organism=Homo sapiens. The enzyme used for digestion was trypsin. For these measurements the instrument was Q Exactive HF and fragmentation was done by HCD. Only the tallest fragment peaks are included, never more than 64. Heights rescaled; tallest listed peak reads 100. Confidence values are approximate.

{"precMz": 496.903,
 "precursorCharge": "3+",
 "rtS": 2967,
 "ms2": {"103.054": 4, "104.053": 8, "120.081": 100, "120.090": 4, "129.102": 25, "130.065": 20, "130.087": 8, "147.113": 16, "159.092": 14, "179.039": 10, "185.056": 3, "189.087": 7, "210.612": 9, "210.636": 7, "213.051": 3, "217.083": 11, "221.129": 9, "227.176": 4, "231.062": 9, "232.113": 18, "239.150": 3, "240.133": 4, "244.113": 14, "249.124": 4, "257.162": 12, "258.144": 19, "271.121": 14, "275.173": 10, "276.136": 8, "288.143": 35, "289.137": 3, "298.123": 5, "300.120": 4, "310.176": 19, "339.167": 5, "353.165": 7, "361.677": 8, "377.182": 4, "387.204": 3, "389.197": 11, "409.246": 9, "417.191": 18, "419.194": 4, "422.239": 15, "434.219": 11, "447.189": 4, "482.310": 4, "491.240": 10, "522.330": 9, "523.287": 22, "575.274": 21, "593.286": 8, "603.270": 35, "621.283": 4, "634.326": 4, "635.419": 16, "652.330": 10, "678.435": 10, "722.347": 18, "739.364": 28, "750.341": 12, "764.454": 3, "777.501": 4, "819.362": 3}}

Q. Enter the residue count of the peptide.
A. Peptide length = 11 residues.

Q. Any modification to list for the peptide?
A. The answer is no.

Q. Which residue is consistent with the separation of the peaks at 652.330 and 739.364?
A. A residue mass of 87.032, that of serine (S), matches the observed gap of 87.034.

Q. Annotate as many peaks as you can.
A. imm(M) at 104.053; imm(F) at 120.081; y1-H2O at 129.102; y1-NH3 at 130.087; y1 at 147.113; imm(W) at 159.092; internal-SE-CO at 189.087; internal-SE at 217.083; internal-TF-CO at 221.129; internal-TF at 249.124; y2-H2O at 257.162; y2-NH3 at 258.144; b2-NH3 at 271.121; y2 at 275.173; internal-FQ at 276.136; internal-TFQ at 377.182; a3 at 389.197; b3 at 417.191; y3 at 422.239; y4 at 523.287; a4 at 575.274; b4 at 603.270; y5 at 652.330; a5 at 722.347; y6 at 739.364; b5 at 750.341; b6-H2O at 819.362

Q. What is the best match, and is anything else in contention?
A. MREWFSETFQK
Estimated probability: 0.99